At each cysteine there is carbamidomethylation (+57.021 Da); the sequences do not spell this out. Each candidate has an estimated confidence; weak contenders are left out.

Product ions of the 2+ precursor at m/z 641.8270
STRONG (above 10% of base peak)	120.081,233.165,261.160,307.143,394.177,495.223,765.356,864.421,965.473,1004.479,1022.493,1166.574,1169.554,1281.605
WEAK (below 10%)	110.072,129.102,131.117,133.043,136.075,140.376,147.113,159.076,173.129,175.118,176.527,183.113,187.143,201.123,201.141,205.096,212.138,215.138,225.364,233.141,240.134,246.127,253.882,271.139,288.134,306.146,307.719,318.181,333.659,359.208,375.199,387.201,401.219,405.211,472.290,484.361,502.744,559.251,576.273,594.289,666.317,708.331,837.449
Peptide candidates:
  IFGTVGNVTSCK (99%)
Calculated mass: 1281.6387 Da; Precursor mass error: +0.6 ppm; Explained intensity: 81%; Bond coverage: 11 of 11; Measured neutral mass: 1281.639 Da; Residues the ladder does not order: none
Marked peaks:
233.165: a2
1022.493: y10
765.356: y7
120.081: F immonium
261.160: b2
864.421: y8
495.223: y4
394.177: y3
1169.554: y11
965.473: y9
307.143: y2
1004.479: y10-H2O
288.134: FGT-H2O internal
318.181: b3
708.331: y6
401.219: b4-H2O
147.113: y1
129.102: y1-H2O
306.146: FGT internal
405.211: FGTV internal
173.129: TV-CO internal
159.076: GT internal
594.289: y5
201.123: TV internal
502.744: y10-H2O(2+)
133.043: C(cam) immonium
271.139: VGN internal
205.096: FG internal
183.113: TV-H2O internal

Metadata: Taxonomy: Nematostella vectensis. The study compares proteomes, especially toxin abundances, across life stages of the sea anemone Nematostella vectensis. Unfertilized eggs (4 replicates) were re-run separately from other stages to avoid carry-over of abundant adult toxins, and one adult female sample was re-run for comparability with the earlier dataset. The peptides come from proteins digested with trypsin. For these measurements the instrument was Q Exactive. Multiply charged fragments may be listed at their singly charged m/z, since the data were charge-deconvoluted.